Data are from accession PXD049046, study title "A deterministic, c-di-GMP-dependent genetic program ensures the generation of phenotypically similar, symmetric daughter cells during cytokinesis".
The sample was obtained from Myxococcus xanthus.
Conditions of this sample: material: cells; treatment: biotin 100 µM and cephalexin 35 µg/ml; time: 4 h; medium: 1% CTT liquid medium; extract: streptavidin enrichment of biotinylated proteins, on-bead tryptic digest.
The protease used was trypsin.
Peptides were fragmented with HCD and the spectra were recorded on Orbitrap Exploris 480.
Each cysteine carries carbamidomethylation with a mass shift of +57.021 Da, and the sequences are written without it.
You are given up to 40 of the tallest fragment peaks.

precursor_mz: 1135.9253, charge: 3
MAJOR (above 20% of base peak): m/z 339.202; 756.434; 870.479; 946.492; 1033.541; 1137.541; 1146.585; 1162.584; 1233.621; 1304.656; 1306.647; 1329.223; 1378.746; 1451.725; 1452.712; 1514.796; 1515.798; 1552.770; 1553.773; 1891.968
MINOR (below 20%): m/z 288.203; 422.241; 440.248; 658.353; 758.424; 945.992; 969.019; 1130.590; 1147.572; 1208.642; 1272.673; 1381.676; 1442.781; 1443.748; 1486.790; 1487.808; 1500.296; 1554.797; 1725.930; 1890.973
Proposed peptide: FSATDGAVLQRPATVPLQ(deam)TFAAEYNPNTGVLR, probability 70%; else FSATDGAVLQ(deam)RPATVPLQTFAAEYNPNTGVLR, probability 10%
Positional isomers that this scan does not fully resolve.
Source protein: Rieske (2Fe-2S) protein (HNV28_17595, A0A7Y4MRZ9)
Protein positions: 120-151
Neutral mass: 3404.754 Da
Labelled peaks for the leading candidate: 288.203 = y2+ | 756.434 = y7+ | 870.479 = y8+ | 946.492 = y17++ | 969.019 = b19-H2O++ | 1033.541 = y9+ | 1130.590 = y21++ | 1146.585 = b11+ | 1162.584 = y10+ | 1208.642 = y22++ | 1233.621 = y11+ | 1272.673 = y23++ | 1304.656 = y12+ | 1329.223 = y24++ | 1378.746 = y25++ | 1442.781 = y27++ | 1451.725 = y13+ | 1500.296 = y28++ | 1514.796 = b15+ | 1515.798 = b15+ M+1 | 1552.770 = y14+ | 1553.773 = y14+ M+1 | 1891.968 = y17+